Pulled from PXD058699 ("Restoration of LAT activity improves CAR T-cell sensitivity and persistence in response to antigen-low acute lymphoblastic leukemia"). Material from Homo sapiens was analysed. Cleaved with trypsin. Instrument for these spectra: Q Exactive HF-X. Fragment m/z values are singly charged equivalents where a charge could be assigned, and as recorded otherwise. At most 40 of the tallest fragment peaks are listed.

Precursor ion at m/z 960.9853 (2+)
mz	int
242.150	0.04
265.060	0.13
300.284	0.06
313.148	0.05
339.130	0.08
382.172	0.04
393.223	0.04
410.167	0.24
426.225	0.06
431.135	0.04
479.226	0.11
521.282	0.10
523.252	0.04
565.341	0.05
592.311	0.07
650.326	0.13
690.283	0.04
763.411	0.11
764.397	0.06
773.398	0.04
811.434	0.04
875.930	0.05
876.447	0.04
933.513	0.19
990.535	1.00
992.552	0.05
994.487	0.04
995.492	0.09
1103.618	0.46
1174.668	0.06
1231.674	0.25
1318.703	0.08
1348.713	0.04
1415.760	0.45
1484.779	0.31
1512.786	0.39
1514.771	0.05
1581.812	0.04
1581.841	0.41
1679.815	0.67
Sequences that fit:
- AVAPS(ph)PSGAIGGLLEQFAR	99%
Monoisotopic mass: 1919.9506 Da
Bond coverage: 13 of 18
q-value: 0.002
Protein's organism: Homo sapiens
Peaks accounted for: y3 393.223, y4 521.282, y5 650.326, y6 763.411, y8 933.513, y9 990.535, y10 1103.618, y11 1174.668, y12 1231.674, y13 1318.703, y14 1415.760, y16 1679.815, y17^2+ 875.930, b3 242.150, b7 690.283, y15-98 1484.779, y16-98 1581.841, b7-98 592.311, int. PS(ph) 265.060, int. PSGA 313.148